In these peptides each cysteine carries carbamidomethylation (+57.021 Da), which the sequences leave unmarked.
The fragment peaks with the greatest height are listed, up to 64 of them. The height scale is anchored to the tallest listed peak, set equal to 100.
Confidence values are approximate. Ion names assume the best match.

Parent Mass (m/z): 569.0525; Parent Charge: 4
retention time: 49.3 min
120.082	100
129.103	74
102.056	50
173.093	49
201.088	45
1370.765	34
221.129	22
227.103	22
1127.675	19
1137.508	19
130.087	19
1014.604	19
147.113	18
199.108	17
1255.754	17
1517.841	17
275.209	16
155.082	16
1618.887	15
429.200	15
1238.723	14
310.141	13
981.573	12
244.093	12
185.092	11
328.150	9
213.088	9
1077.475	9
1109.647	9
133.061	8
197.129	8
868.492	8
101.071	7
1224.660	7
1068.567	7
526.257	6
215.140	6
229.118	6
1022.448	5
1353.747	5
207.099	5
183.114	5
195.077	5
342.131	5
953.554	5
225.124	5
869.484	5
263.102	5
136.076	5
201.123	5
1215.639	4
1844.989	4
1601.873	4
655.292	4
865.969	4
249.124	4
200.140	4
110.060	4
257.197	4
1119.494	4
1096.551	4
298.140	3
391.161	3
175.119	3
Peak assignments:
147.113,y1
275.209,y2
1014.604,y8
1127.675,y9
1255.754,y10
1370.765,y11
1517.841,y12
1618.887,y13
1844.989,y15
201.088,b2
429.200,b4
526.257,b5
655.292,b6
129.103,y1-H2O
130.087,y1-NH3
257.197,y2-H2O
1238.723,y10-NH3
1353.747,y11-NH3
1601.873,y13-NH3
865.969,y14-NH3++
173.093,a2
185.092,int(DP-CO)
199.108,int(PE-CO)
201.123,int(ID-CO)
213.088,int(DP)
221.129,int(TF-CO)
227.103,int(PE)
229.118,int(ID)
244.093,int(DQ)
249.124,int(TF)
263.102,int(FD)
310.141,int(PET-H2O)
328.150,int(PET)
342.131,int(DPE)
391.161,int(FDQ)
101.071,imm. Q
102.056,imm. E
120.082,imm. F
Candidates:
#1 AEIDPETFDQLNIRENLKK, 50%
#2 AEIDPETFDQLNIRENIKK, 50%
The sequence fits with Ile and with Leu.
Observed mass: 2272.181 Da

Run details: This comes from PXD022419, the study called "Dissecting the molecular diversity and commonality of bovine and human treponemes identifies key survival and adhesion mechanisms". Sample conditions: material: cell pellet. Protein digestion was performed with trypsin. The mass spectrometer was Q Exactive.